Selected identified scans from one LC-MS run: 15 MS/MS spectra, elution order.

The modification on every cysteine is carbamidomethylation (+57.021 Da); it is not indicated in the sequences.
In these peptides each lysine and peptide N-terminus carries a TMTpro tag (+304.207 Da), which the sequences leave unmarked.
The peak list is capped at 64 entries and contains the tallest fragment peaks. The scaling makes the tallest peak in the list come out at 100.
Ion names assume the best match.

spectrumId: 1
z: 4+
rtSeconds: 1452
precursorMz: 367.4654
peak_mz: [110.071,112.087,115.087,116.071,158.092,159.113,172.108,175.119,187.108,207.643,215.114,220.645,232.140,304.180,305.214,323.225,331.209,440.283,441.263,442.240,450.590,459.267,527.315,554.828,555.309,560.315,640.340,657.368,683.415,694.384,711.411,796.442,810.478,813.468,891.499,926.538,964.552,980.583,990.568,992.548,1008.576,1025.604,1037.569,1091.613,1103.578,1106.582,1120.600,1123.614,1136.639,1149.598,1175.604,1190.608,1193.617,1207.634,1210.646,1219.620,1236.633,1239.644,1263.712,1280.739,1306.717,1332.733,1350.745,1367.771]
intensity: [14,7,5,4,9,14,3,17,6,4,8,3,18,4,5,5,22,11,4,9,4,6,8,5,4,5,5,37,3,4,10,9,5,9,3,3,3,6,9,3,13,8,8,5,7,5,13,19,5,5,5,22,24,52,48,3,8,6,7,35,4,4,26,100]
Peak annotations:
175.119	y1 +R
232.140	y2 +G
331.209	y3 +V
459.267	y4 +Q
560.315	y5 +T
657.368	y6 +P
813.468	y7 +R
810.478	b4
1008.576	b6 +PT
1136.639	b7 +Q
158.092	y1-17
215.114	y2-17
442.240	y4-17
640.340	y6-17
796.442	y7-17
990.568	b6-18
980.583	a6
112.087	imm R-17
305.214	cleaved tag
Peptide: VSYRPTQVGR
Estimated confidence: 0.99
Calculated monoisotopic mass: 1465.8326 Da; Precursor error: -0.1 ppm; Bonds covered: 7 of 9; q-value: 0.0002

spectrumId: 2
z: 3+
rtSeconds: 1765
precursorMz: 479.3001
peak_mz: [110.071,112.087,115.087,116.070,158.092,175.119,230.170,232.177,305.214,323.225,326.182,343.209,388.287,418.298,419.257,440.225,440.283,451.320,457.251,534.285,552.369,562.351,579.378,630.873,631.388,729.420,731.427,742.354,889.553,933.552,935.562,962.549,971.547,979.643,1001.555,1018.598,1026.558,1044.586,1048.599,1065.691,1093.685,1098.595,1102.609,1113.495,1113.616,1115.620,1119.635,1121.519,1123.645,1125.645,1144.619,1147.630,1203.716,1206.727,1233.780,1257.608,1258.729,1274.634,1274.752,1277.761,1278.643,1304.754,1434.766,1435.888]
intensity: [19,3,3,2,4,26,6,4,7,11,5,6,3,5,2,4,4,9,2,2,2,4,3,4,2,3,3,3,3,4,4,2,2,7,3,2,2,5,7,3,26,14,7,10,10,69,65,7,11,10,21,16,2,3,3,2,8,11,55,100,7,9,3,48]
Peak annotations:
175.119	y1 +R
343.209	y3 +PA
457.251	y4 +N
889.553	y5 +K
1018.598	y6 +E
418.298	b1 +I
979.643	b3 +EK
1093.685	b4 +N
631.388	b6^2+ +PA
158.092	y1-17
326.182	y3-17
440.225	y4-17
1065.691	a4
1435.888	precursor
112.087	imm R-17
305.214	cleaved tag
Peptide: IEKNPAR
Estimated confidence: 0.90
Calculated monoisotopic mass: 1434.8804 Da; Precursor error: -1.3 ppm; Bonds covered: 5 of 6; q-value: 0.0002

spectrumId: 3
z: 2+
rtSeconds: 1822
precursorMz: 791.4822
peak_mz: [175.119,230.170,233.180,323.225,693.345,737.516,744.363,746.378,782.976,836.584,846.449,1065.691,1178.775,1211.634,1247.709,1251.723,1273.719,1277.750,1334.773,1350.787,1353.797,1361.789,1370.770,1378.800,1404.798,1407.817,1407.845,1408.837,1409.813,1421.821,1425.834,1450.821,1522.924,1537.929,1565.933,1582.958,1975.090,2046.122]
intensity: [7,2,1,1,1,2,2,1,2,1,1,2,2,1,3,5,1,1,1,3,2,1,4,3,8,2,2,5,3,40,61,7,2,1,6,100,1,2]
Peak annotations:
175.119	y1 +R
746.378	y6
737.516	b1 +K
836.584	b2 +V
1065.691	b4 +TQ
1178.775	b5 +I
1407.845	b7 +ND
Peptide: KVTQINDR
Estimated confidence: 0.90
Calculated monoisotopic mass: 1580.9495 Da; Precursor error: +0.2 ppm; Bonds covered: 5 of 7; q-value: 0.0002

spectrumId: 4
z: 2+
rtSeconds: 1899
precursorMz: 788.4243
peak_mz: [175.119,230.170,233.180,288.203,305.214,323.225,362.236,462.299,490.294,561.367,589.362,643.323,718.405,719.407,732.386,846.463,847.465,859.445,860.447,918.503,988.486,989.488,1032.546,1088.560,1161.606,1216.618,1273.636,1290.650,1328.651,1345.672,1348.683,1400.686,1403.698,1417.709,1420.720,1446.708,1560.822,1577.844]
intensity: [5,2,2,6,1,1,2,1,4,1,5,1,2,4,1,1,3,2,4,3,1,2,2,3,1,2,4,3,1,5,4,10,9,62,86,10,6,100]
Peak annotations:
175.119	y1 +R
288.203	y2 +L
362.236	b1 +G
490.294	b2 +Q
589.362	b3 +V
718.405	b4 +E
846.463	b5 +Q
462.299	a2
561.367	a3
305.214	cleaved tag
Peptide: GQVEQANQELR
Estimated confidence: 0.90
Calculated monoisotopic mass: 1574.8337 Da; Precursor error: +0.2 ppm; Bonds covered: 7 of 10; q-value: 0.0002

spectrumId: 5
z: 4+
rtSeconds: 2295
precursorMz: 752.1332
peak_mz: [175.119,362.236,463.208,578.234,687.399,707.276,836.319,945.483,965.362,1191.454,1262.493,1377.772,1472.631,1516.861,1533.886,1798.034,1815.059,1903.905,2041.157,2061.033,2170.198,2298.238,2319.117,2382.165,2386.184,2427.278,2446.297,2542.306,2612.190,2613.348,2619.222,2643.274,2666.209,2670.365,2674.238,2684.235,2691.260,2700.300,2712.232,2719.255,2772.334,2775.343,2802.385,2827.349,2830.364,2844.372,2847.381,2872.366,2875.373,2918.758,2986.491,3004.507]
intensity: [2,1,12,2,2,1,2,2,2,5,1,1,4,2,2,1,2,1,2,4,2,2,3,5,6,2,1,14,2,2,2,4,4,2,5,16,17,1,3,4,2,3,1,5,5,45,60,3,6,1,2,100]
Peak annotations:
175.119	y1 +R
463.208	y4 +AGC
578.234	y5 +D
707.276	y6 +E
836.319	y7 +E
965.362	y8 +E
1191.454	y10 +PE
1262.493	y11 +A
1472.631	y13 +PL
2061.033	y15 +KR
2319.117	y17 +EE
362.236	b1 +G
687.399	b4 +PVE
945.483	b6 +EE
1533.886	b8 +KR
1815.059	b11 +PLA
2041.157	b13 +PE
2170.198	b14 +E
1516.861	b8-17
1798.034	b11-17
Peptide: GPVEEEKRPLAPEEEEDAGCR
Estimated confidence: 0.90
Calculated monoisotopic mass: 3004.5057 Da; Precursor error: -0.7 ppm; Bonds covered: 12 of 20; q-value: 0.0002

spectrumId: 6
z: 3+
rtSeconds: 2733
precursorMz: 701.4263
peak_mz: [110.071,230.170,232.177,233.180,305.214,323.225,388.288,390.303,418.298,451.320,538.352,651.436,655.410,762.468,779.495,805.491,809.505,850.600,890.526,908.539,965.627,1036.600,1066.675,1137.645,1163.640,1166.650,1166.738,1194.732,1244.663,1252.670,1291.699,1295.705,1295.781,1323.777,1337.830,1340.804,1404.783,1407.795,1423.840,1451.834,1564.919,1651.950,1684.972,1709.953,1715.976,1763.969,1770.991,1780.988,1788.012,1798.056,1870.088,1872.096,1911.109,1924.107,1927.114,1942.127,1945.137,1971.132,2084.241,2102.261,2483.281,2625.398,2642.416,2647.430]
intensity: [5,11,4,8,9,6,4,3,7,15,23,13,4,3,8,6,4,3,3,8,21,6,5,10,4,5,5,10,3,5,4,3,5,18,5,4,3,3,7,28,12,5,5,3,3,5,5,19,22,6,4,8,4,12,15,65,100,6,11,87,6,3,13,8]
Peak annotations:
451.320	y1 +K
538.352	y2 +S
651.436	y3 +L
779.495	y4 +Q
908.539	y5 +E
1036.600	y6 +Q
1137.645	y7 +T
1252.670	y8 +D
1684.972	y9 +K
418.298	b1 +L
850.600	b2 +K
965.627	b3 +D
1066.675	b4 +T
1194.732	b5 +Q
1323.777	b6 +E
1451.834	b7 +Q
1564.919	b8 +L
1651.950	b9 +S
762.468	y4-17
890.526	y5-18
390.303	a1
1166.738	a5
1295.781	a6
1423.840	a7
2102.261	precursor
305.214	cleaved tag
Peptide: LKDTQEQLSK
Estimated confidence: 0.99
Calculated monoisotopic mass: 2101.2565 Da; Precursor error: +0.3 ppm; Bonds covered: 9 of 9; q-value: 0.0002

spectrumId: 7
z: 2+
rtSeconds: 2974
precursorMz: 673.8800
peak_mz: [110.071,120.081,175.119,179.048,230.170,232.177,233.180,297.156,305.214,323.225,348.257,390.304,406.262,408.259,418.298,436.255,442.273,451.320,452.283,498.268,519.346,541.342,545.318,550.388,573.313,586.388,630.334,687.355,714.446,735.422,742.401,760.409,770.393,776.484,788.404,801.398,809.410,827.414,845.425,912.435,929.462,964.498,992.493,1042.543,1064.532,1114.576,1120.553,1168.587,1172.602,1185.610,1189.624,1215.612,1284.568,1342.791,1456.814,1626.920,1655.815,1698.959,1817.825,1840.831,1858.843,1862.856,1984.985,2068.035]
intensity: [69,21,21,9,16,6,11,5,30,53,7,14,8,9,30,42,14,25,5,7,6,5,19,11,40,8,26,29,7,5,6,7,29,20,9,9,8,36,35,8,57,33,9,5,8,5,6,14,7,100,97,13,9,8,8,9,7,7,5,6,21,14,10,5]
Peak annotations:
175.119	y1 +R
929.462	y8
418.298	b1 +L
586.388	b3 +PA
714.446	b4 +Q
912.435	y8-17
390.304	a1
305.214	cleaved tag
Peptide: LPAQLGQCR
Estimated confidence: 0.90
Calculated monoisotopic mass: 1345.7461 Da; Precursor error: -0.5 ppm; Bonds covered: 4 of 8; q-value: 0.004

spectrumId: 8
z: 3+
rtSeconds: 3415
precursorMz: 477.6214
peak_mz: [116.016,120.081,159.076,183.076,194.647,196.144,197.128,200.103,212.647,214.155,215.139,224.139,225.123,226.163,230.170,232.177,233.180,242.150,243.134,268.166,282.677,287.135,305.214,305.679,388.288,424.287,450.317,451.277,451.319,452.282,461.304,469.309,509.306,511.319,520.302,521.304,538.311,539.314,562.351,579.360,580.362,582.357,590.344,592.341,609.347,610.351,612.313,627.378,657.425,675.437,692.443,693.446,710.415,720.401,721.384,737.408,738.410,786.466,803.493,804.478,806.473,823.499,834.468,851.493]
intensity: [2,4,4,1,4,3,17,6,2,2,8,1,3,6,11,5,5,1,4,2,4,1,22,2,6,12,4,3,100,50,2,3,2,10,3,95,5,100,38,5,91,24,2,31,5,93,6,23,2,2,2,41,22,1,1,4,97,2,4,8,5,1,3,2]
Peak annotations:
451.319	y1 +K
226.163	y1^2+
580.362	y2 +E
693.446	y3 +L
452.282	b1 +F
539.314	b2 +S
610.351	b3 +A
738.410	b4 +Q
851.493	b5 +L
562.351	y2-18
675.437	y3-18
803.493	y4-18
804.478	y4-17
521.304	b2-18
592.341	b3-18
720.401	b4-18
721.384	b4-17
834.468	b5-17
424.287	a1
511.319	a2
582.357	a3
710.415	a4
823.499	a5
159.076	int(SA)
200.103	int(AQ)
214.155	int(QL-28)
215.139	int(LE-28)
225.123	int(LE-18)
242.150	int(QL)
243.134	int(LE)
287.135	int(SAQ)
120.081	imm F
305.214	cleaved tag
Peptide: FSAQLEK
Estimated confidence: 0.99
Calculated monoisotopic mass: 1429.8426 Da; Precursor error: -0.2 ppm; Bonds covered: 6 of 6; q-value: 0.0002

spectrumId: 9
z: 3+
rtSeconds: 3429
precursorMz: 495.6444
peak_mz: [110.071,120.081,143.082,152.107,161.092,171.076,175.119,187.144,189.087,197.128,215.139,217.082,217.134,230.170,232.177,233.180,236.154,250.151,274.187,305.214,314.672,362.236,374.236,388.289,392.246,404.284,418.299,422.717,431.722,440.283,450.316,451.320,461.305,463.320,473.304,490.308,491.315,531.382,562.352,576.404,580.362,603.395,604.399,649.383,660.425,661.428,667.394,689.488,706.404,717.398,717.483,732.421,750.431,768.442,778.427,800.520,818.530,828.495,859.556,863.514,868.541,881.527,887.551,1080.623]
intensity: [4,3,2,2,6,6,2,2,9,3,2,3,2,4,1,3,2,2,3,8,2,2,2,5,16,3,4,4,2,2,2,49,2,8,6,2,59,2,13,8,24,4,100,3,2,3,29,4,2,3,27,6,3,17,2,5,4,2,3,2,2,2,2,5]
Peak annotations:
451.320	y1 +K
580.362	y2 +E
667.394	y3 +S
768.442	y4 +T
881.527	y5 +L
392.246	b1 +S
491.315	b2 +V
604.399	b3 +L
717.483	b4 +L
818.530	b5 +T
562.352	y2-18
649.383	y3-18
750.431	y4-18
863.514	y5-18
473.304	b2-18
800.520	b5-18
887.551	b6-18
463.320	a2
576.404	a3
689.488	a4
161.092	int(TS-28)
171.076	int(TS-18)
187.144	int(LT-28)
189.087	int(TS)
197.128	int(LT-18)
215.139	int(LT)
217.082	int(SE)
305.214	cleaved tag
Peptide: SVLLTSEK
Estimated confidence: 0.99
Calculated monoisotopic mass: 1483.9107 Da; Precursor error: +0.5 ppm; Bonds covered: 7 of 7; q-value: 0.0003

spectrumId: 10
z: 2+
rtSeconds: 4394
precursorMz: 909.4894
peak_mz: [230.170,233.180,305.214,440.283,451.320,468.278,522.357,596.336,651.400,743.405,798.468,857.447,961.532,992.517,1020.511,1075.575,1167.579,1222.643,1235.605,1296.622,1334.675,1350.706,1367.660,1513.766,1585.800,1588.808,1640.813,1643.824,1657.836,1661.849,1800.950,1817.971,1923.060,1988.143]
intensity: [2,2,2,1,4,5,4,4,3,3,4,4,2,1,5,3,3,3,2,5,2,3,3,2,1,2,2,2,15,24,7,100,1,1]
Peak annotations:
451.320	y1 +K
522.357	y2 +A
651.400	y3 +E
798.468	y4 +F
961.532	y5 +Y
1075.575	y6 +N
1222.643	y7 +F
1350.706	y8 +Q
468.278	b1 +Y
596.336	b2 +Q
743.405	b3 +F
857.447	b4 +N
1020.511	b5 +Y
1167.579	b6 +F
1296.622	b7 +E
1367.660	b8 +A
440.283	a1
992.517	a5
1817.971	precursor
305.214	cleaved tag
Peptide: YQFNYFEAK
Estimated confidence: 0.99
Calculated monoisotopic mass: 1816.9645 Da; Precursor error: -0.1 ppm; Bonds covered: 8 of 8; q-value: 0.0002

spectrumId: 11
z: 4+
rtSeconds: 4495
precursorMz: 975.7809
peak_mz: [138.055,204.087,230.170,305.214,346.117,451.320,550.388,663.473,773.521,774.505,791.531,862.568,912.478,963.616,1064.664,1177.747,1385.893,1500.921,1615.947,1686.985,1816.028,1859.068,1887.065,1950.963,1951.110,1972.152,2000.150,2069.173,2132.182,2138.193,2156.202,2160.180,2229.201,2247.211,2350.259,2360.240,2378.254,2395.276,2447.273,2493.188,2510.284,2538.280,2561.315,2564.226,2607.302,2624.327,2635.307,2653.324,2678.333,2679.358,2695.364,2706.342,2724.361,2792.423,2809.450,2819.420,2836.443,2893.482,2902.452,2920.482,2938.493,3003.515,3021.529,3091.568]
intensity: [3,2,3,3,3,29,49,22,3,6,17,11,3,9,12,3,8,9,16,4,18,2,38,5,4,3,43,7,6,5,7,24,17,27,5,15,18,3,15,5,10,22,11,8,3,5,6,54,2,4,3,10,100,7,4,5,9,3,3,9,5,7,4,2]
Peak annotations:
451.320	y1 +K
550.388	y2 +V
663.473	y3 +I
791.531	y4 +Q
862.568	y5 +A
963.616	y6 +T
1064.664	y7 +T
1177.747	y8 +L
1385.893	b4
1500.921	b5 +D
1615.947	b6 +D
1686.985	b7 +A
1816.028	b8 +E
1887.065	b9 +A
2000.150	b10 +I
2160.180	b11 +C
2247.211	b12 +S
2378.254	b13 +M
2538.280	b14 +C
2836.443	b17 +NAL
773.521	y4-18
774.505	y4-17
2229.201	b12-18
2360.240	b13-18
2635.307	b15-17
2706.342	b16-17
2819.420	b17-17
2920.482	b18-17
3021.529	b19-17
3091.568	b20-18
1859.068	a9
1972.152	a10
2132.182	a11
2350.259	a13
2510.284	a14
346.117	int(CNA)
305.214	cleaved tag
Peptide: KKTDDDAEAICSMCNALTTAQIVK
Estimated confidence: 0.99
Calculated monoisotopic mass: 3899.0949 Da; Precursor error: -0.1 ppm; Bonds covered: 19 of 23; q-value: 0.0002

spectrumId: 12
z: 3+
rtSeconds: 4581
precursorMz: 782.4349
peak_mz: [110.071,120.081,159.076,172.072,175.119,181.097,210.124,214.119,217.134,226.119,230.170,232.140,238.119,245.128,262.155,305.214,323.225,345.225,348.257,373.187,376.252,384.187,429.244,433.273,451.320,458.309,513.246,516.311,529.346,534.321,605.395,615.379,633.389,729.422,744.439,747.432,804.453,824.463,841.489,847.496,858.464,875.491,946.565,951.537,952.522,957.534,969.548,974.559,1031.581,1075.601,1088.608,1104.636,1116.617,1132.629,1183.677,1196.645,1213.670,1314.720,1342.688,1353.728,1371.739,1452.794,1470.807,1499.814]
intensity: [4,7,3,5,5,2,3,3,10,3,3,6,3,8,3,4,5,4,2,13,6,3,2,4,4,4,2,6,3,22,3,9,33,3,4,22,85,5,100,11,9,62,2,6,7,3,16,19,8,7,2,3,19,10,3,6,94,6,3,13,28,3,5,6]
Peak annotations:
175.119	y1 +R
232.140	y2 +G
345.225	y3 +L
458.309	y4 +L
529.346	y5 +A
744.439	y7 +QS
841.489	y8 +P
969.548	y9 +Q
1116.617	y10 +F
1213.670	y11 +P
1314.720	y12 +T
1371.739	y13 +G
1470.807	y14 +V
376.252	b1 +A
433.273	b2 +G
534.321	b3 +T
633.389	b4 +V
747.432	b5 +N
804.453	b6 +G
875.491	b7 +A
974.559	b8 +V
1031.581	b9 +G
1132.629	b10 +T
824.463	y8-17
951.537	y9-18
952.522	y9-17
1196.645	y11-17
1353.728	y13-18
1452.794	y14-18
516.311	b3-18
615.379	b4-18
729.422	b5-18
858.464	b7-17
957.534	b8-17
348.257	a1
605.395	a4
847.496	a7
946.565	a8
1104.636	a10
159.076	int(GT)
172.072	int(NG)
214.119	int(VN)
217.134	int(PF-28)
226.119	int(QP)
245.128	int(PF)
373.187	int(PFQ)
384.187	int(PQSA)
120.081	imm F
305.214	cleaved tag
Peptide: AGTVNGAVGTPFQPQSALLGR
Estimated confidence: 0.99
Calculated monoisotopic mass: 2344.2824 Da; Precursor error: +0.2 ppm; Bonds covered: 19 of 20; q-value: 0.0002

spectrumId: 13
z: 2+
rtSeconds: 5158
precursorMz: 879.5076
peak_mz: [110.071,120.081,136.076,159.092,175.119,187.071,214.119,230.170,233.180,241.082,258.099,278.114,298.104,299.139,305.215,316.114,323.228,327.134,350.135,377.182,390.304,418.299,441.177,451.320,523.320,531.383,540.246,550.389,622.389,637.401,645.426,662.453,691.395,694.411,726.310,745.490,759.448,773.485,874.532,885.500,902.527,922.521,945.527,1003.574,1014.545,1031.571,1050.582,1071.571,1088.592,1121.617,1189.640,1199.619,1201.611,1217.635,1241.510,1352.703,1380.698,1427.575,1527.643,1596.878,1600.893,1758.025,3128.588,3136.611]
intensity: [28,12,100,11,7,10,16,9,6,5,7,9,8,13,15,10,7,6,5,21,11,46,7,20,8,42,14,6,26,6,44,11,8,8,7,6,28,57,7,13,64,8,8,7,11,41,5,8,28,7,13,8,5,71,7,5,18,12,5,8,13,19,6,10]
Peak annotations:
451.320	y1 +K
637.401	y2 +W
694.411	b3 +FIE
922.521	b5 +ID
1050.582	b6 +Q
1121.617	b7 +A
120.081	imm F
159.092	imm W
305.215	cleaved tag
Peptide: FIEIDQAWK
Estimated confidence: 0.85
Lower-ranked matches: anything else (0.15)
Calculated monoisotopic mass: 1757.0009 Da; Precursor error: -0.1 ppm; Bonds covered: 5 of 8; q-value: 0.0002

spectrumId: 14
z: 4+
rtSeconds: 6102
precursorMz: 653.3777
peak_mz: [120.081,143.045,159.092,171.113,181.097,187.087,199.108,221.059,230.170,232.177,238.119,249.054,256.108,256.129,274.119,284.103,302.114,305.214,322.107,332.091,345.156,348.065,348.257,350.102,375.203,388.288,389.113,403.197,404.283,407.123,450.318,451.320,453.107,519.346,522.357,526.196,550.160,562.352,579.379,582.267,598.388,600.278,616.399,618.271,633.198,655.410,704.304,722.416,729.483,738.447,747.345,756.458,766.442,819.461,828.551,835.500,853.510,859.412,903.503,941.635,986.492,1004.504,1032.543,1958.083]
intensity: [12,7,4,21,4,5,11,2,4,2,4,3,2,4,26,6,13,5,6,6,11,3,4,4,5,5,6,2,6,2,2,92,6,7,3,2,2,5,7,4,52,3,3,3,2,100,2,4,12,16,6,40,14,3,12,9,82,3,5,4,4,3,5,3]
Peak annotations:
451.320	y1 +K
579.379	y2 +Q
519.346	b2 +TI
616.399	b3 +P
729.483	b4 +L
828.551	b5 +V
941.635	b6 +L
562.352	y2-17
598.388	b3-18
120.081	imm F
305.214	cleaved tag
Peptide: TIPLVLFTINEEDELQK
Estimated confidence: 0.90
Calculated monoisotopic mass: 2609.4813 Da; Precursor error: +0.1 ppm; Bonds covered: 7 of 16; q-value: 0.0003

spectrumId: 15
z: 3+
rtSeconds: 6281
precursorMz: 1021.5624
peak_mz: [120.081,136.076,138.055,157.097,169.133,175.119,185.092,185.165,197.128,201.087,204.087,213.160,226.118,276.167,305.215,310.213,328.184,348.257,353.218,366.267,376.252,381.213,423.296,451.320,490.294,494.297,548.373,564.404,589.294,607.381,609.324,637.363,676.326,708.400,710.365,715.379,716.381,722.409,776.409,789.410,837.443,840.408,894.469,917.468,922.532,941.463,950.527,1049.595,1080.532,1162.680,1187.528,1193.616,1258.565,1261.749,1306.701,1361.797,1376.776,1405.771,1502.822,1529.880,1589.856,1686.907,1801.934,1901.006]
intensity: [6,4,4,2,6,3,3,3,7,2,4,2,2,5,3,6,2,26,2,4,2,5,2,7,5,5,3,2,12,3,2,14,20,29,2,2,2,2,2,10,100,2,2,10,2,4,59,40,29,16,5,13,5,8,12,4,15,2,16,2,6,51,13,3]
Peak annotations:
175.119	y1 +R
276.167	y2 +T
589.294	y5 +PSE
676.326	y6 +S
789.410	y7 +I
917.468	y8 +Q
1080.532	y9 +Y
1193.616	y10 +I
1306.701	y11 +L
1405.771	y12 +V
1502.822	y13 +P
1589.856	y14 +S
1686.907	y15 +P
1801.934	y16 +D
1901.006	y17 +V
376.252	b1 +A
490.294	b2 +N
637.363	b3 +F
708.400	b4 +A
837.443	b5 +E
950.527	b6 +L
1049.595	b7 +V
1162.680	b8 +L
1261.749	b9 +V
1376.776	b10 +D
348.257	a1
922.532	a6
157.097	int(PS-28)
169.133	int(PV-28)
185.092	int(PS)
185.165	int(LV-28)
197.128	int(PV)
201.087	int(AE)
213.160	int(LV)
310.213	int(PVL)
328.184	int(LVD)
381.213	int(PSPV)
423.296	int(PVLI)
494.297	int(PSPVL)
607.381	int(PSPVLI)
120.081	imm F
136.076	imm Y
305.215	cleaved tag
Peptide: ANFAELVLVDPSPVLIYQISPSETR
Estimated confidence: 0.99
Calculated monoisotopic mass: 3061.6660 Da; Precursor error: -0.2 ppm; Bonds covered: 22 of 24; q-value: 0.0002

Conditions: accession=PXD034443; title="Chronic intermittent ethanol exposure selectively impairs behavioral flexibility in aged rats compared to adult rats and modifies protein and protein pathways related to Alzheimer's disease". Material from Rattus norvegicus was analysed. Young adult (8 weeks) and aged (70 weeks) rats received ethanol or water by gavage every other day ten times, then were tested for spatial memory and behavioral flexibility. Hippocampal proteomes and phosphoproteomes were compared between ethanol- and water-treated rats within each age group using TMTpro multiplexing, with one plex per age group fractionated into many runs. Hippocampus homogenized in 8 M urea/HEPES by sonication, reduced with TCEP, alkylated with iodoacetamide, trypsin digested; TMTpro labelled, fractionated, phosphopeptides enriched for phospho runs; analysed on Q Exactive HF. The sample: material: hippocampus; time: aged (70 weeks old at start); tmt mix: ethanol gavage and water gavage rats; fraction: 10. Protease used: trypsin. Instrument = Q Exactive HF.